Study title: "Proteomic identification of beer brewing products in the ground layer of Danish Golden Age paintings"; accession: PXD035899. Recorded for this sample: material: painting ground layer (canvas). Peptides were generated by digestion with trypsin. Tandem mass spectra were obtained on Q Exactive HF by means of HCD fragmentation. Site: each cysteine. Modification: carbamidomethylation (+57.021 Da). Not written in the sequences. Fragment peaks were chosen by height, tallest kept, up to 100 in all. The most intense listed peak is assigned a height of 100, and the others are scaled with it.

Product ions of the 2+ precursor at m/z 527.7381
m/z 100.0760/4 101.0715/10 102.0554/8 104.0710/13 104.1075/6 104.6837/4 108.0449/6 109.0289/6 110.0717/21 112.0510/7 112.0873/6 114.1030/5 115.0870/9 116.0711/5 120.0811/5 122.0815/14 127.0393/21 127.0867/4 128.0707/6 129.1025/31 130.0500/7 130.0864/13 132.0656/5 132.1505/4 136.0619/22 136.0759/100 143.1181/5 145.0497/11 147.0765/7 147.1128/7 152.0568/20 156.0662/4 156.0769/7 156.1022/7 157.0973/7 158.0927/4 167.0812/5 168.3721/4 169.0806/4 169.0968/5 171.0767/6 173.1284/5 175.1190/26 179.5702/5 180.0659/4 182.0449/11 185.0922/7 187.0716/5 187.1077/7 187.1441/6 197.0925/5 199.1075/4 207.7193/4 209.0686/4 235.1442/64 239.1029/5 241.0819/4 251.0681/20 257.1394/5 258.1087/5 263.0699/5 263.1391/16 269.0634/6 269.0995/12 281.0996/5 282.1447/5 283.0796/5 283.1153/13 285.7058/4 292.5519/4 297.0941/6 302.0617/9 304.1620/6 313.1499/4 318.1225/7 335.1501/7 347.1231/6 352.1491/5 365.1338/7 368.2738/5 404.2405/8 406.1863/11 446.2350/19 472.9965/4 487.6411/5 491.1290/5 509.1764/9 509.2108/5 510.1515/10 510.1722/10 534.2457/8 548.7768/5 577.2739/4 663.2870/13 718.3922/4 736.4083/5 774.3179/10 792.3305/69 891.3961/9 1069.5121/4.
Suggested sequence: YVEEQACR (firm)
Modifications: only the fixed ones | Chemical formula: C43H67N13O16S | Theoretical neutral mass: 1053.4549 Da | Mass error: +6.4 ppm | Intensity explained: 37% | Specificity: one end was not made by the enzyme
Explained peaks: y1 (175.1190), y2 (335.1501), y3 (406.1863), y4 (534.2457), y5 (663.2870), y6 (792.3305), y7 (891.3961), b2 (263.1391), y1-NH3 (158.0927), y2-NH3 (318.1225), y6-H2O (774.3179), a2 (235.1442), imm Q (101.0715), imm E (102.0554), imm R-NH3 (112.0873), imm Y (136.0759)